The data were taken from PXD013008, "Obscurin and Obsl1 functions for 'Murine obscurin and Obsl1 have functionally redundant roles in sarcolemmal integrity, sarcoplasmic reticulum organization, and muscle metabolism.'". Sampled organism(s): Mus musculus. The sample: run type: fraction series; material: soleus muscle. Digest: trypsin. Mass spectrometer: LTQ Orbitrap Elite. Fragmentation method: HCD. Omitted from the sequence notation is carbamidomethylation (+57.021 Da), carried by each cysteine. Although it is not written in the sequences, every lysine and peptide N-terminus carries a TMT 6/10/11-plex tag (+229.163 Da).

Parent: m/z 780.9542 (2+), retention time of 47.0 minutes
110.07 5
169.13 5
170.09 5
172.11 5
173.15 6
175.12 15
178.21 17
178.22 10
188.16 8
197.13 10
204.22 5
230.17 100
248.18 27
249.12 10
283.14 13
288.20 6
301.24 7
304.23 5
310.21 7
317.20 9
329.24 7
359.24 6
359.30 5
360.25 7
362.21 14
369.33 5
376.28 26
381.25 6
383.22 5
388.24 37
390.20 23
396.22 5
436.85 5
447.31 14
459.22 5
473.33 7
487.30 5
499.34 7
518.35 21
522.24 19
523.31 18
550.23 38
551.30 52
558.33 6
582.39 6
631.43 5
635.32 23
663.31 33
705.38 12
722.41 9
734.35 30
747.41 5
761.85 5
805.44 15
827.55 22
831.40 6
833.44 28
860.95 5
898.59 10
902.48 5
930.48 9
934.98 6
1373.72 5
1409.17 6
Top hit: CCIAPVLAAK
Estimated confidence: secure, 99%
Modified residues: only the fixed ones
Chemical formula: C63[13C]8H123N15[15N]2O17S2
Theoretical neutral mass: 1559.8933 Da
Error: +0.3 ppm
Share of listed intensity explained: 48%
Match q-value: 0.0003
Residues whose order the peaks leave open: none
Annotation: tag ion = 230.17; internal-PVL = 310.21; y1-NH3 = 359.24; a1 = 362.21; y1 = 376.28; internal-IAPV = 381.25; b1 = 390.20; y2 = 447.31; y3 = 518.35; a2 = 522.24; b2 = 550.23; y4 = 631.43; a3 = 635.32; b3 = 663.31; b4 = 734.35; y6 = 827.55; b5 = 831.40; y7 = 898.59; a6 = 902.48; b6 = 930.48